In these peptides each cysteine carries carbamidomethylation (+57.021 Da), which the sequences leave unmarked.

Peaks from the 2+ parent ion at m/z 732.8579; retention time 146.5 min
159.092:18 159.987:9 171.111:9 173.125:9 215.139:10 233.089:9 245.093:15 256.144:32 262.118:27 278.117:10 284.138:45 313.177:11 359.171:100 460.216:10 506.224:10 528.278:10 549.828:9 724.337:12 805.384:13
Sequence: NYLDWLTSIPWG (probable, 90%)
Chemical formula: C71H97N15O19 | Error: -5.0 ppm | Intensity explained: 72% | Bonds covered: 4 of 11 | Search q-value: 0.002 | Protein: Lon protease homolog, mitochondrial (Lonp1, A0A9J7G0I4) | Protein positions: 460-471 | Protein's organism: Cricetulus griseus | Specificity: one end was not made by the enzyme
Fragment annotation:
| m/z | ion |
|---|---|
| 159.092 | imm. W |
| 215.139 | int. LT |
| 256.144 | int. PW-CO |
| 262.118 | y(2) |
| 284.138 | int. PW |
| 359.171 | y(3) |
| 506.224 | b(4) |
| 528.278 | int. LDWL |
| 805.384 | b(6) |

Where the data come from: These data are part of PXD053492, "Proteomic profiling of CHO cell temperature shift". Sample origin: Cricetulus griseus. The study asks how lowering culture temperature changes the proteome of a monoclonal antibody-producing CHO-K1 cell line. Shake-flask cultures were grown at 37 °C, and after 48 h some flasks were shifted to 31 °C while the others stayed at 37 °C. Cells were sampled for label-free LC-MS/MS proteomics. Recorded for this sample: strain: CHO-K1 (monoclonal antibody producing); material: cells; medium: SFM-II; treatment: temperature shift to 31 °C. Peptides were produced with trypsin as the protease. The spectra come from Orbitrap Eclipse, and fragmentation was by HCD.